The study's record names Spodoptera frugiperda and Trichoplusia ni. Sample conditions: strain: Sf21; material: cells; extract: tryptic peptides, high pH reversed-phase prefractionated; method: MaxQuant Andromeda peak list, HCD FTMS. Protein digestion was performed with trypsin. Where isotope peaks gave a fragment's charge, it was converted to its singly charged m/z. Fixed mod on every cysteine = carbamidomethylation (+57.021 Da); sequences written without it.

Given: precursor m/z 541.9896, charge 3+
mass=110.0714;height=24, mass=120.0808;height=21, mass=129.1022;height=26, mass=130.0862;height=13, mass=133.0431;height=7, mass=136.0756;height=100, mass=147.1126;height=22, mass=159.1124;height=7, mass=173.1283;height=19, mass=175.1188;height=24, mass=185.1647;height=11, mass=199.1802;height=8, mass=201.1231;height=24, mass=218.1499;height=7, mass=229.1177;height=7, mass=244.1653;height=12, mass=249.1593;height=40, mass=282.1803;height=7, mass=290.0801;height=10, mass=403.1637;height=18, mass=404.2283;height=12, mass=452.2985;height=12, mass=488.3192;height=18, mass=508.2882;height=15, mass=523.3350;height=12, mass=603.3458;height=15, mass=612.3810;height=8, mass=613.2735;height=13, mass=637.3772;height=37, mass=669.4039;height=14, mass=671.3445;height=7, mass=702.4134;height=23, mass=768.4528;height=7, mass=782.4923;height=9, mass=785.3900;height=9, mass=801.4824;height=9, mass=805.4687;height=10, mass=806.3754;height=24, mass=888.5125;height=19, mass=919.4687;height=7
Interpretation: RVPVANVSVVDLTVR (high)
Modified residues: none
Monoisotopic mass: 1622.9468 Da
Share of listed intensity explained: 29%
Measured neutral mass: 1622.947 Da
Order not shown by the fragments: R1-V4, L12-V14
Explained peaks:
  175.12 y1 +R
  488.32 y4 +LTV
  603.35 y5 +D
  702.41 y6 +V
  801.48 y7 +V
  888.51 y8 +S
  452.30 b4
  523.34 b5 +A
  637.38 b6 +N
  120.08 b2-NH3++
  805.47 b8-H2O